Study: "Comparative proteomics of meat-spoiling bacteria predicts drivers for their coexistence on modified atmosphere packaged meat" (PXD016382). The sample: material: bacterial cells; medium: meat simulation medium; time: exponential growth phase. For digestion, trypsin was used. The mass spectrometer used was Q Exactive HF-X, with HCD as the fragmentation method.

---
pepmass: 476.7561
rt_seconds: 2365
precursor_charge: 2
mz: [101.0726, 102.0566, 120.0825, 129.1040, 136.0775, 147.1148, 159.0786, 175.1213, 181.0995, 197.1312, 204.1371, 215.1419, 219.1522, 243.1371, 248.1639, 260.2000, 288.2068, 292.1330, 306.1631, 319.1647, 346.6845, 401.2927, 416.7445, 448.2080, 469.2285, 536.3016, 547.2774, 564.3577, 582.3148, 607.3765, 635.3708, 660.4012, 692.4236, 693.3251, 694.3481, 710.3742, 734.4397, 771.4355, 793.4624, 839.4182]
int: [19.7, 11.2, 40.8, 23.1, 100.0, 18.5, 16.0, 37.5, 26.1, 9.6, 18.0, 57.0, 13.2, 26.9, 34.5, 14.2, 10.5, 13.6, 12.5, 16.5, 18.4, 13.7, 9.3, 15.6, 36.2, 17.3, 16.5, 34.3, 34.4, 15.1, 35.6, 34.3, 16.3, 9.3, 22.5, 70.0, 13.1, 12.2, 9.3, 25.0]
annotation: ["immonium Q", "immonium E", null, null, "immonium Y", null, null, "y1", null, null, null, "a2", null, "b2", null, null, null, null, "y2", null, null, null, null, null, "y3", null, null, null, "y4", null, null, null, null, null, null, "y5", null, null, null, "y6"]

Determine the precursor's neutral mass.
From (m/z − 1.00728) × 2 we get 951.498 Da.

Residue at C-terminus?
Arginine, written R.

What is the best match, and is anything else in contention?
1. LEQIYMR | 99%

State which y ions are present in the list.
y1, y2, y3, y4, y5 and y6.

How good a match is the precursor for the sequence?
Referenced to the computed m/z of 476.7497, the error is +13.5 ppm.

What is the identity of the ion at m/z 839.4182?
The peak at m/z 839.4182 is assigned to y6, which represents the last 6 residues (EQIYMR), charge 1+.